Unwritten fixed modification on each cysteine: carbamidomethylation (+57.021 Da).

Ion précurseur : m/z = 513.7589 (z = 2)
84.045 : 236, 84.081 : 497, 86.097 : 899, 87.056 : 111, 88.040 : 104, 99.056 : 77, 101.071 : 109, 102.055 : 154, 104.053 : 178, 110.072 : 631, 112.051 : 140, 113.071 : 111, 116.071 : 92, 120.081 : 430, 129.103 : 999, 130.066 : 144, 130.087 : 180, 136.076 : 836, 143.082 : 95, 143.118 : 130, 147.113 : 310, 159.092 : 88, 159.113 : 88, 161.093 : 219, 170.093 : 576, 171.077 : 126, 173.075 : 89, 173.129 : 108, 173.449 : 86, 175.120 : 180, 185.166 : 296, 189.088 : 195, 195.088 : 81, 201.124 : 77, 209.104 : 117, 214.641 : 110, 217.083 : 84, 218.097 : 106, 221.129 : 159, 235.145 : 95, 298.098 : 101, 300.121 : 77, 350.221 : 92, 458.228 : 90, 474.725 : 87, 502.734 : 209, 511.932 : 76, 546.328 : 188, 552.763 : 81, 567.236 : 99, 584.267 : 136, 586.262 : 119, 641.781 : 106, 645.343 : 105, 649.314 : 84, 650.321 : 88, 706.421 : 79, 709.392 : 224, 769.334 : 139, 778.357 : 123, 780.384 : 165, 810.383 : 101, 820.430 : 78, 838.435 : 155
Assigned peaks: 129.10 y1-H2O+, 86.10 immonium L/I, 136.08 immonium Y, 84.08 immonium K-NH3, 147.11 y1+, 84.05 immonium E-H2O, 709.39 y6+, 161.09 a2+, 189.09 b2+, 546.33 y5+, 130.09 y1-NH3+, 838.44 y7+, 102.06 immonium E, 171.08 b2-H2O+, 101.07 immonium Q, 820.43 y7-H2O+, 300.12 b3-H2O+
Shortlist:
1) TSEYGTQLK [0.99]
PTMs: none | Elemental formula: C44H71N11O17 | Monoisotopic mass: 1025.5029 Da | Precursor mass error: +0.3 ppm | Cleavages seen: 4 of 8 | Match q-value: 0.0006 | Observed mass: 1025.503 Da | Residues whose order the peaks leave open: T1-S2, G5-L8

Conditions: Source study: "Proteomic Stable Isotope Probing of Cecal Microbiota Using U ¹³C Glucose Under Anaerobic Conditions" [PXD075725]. Proteins extracted from anaerobic cultures, FASP trypsin digestion (30 kDa filters), desalted; 1 µg peptides on XSelect CSH C18 nanoLC, 90 min gradient, Orbitrap Fusion DDA, HCD MS2 at 30,000 resolution, 5 m/z isolation window. Conditions of this sample: organism: mouse cecal microbiota; treatment: 100% U-13C glucose labelling; medium: deoxygenated M9 medium with 0.3 g/L sodium thioglycolate; setting: anaerobic incubation. Proteins were digested with trypsin. Peptides were fragmented with HCD and the spectra were recorded on Orbitrap Fusion Lumos.